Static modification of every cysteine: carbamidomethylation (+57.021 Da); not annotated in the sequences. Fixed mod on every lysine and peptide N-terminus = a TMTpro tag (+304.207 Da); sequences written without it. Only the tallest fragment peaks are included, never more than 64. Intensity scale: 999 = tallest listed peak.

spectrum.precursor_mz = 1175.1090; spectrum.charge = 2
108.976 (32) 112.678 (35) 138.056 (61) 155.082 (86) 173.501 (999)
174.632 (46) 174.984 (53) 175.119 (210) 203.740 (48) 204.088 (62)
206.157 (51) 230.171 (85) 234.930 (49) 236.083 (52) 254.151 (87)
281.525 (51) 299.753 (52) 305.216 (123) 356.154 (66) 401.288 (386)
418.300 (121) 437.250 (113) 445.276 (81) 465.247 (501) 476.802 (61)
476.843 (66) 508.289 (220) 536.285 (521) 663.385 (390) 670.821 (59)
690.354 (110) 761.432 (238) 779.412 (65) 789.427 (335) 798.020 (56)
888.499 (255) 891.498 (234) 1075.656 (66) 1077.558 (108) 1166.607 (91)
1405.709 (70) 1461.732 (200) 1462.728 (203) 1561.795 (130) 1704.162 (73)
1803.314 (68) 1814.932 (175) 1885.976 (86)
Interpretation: CAPGVVGPTEADIDFDIIR, high, 99%
Modifications: only the fixed ones
Calculated monoisotopic mass: 2348.2007 Da
Precursor error: +1.2 ppm
Intensity explained: 60%
Backbone bonds with an ion: 10 of 18
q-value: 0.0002
From protein: Filamin-A (Flna, Q8BTM8)
Protein positions: 810-828
Organism: Mus musculus
Peak identities: int. PG = 155.08 | y1 = 175.12 | int. PGV = 254.15 | intact tag = 305.22 | y3 = 401.29 | a1 = 437.25 | b1 = 465.25 | a2 = 508.29 | b2 = 536.29 | y5 = 663.39 | b4 = 690.35 | a5 = 761.43 | b5 = 789.43 | b6 = 888.50 | y7 = 891.50 | y9 = 1077.56 | precursor-NH3++ = 1166.61 | y13 = 1461.73 | y13 M+1 = 1462.73

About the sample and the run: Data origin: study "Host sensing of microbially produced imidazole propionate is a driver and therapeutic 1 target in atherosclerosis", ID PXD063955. Species of origin: Mus musculus. Cleaved with trypsin. Mass spectrometer Orbitrap Fusion, fragmentation HCD.